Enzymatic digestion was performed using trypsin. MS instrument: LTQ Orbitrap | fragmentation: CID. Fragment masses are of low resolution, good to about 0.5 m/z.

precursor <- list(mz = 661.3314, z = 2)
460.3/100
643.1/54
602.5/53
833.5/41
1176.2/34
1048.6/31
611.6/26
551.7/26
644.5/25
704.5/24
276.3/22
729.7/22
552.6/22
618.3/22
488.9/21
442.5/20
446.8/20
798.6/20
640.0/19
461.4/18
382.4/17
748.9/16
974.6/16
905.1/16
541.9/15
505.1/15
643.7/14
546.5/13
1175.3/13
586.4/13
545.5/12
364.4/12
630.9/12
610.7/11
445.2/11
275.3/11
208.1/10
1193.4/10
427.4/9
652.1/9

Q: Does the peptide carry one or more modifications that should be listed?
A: No, none to report.

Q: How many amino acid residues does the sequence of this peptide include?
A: Residue count: 11.

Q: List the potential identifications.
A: TTEDKEETIQK
Match probability: 0.98
Alternative assignments: -

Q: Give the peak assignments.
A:
m/z 275.3: y2
m/z 610.7: y10^2
m/z 618.3: y5
m/z 652.1: prec-H2O^2
m/z 833.5: b7
m/z 1175.3: b10